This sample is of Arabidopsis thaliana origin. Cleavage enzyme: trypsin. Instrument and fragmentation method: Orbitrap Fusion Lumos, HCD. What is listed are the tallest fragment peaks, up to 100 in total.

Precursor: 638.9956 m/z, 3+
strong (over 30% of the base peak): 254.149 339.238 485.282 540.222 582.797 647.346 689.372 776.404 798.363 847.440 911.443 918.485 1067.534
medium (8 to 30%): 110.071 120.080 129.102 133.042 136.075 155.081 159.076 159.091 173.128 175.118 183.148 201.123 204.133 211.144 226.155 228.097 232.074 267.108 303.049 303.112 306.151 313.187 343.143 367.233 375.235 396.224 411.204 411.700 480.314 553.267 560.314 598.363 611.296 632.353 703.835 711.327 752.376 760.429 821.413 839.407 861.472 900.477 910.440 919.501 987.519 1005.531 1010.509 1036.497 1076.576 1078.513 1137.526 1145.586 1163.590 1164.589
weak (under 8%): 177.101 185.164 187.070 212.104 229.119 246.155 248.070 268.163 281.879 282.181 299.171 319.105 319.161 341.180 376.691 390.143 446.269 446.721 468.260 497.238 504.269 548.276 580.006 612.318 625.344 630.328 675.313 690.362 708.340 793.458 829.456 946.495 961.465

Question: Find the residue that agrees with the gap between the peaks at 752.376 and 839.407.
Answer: Gap of 87.031 observed, consistent with residue mass 87.032 for serine (S).

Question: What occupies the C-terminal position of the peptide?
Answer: Arginine, symbol R.

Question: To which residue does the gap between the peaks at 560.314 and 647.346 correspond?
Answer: Spacing 87.032 -> serine (S), residue mass 87.032.

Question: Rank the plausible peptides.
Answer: HELC[Carbamidomethyl]VLSASGTISNASLR - secure

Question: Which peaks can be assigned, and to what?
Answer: imm H at 110.071, imm C(cam) at 133.042, y1 at 175.118, b2 at 267.108, y3 at 375.235, b6++ at 376.691, b7-H2O++ at 411.204, y4 at 446.269, b8-H2O++ at 446.721, b4 at 540.222, y5 at 560.314, y6-NH3 at 630.328, y6 at 647.346, b6 at 752.376, y7 at 760.429, b7 at 839.407, y8 at 861.472, y9-H2O at 900.477, b8 at 910.440, y9 at 918.485, y10-H2O at 987.519, y10 at 1005.531, b10-H2O at 1036.497, y11 at 1076.576, b11-H2O at 1137.526, y12-H2O at 1145.586, y12 at 1163.590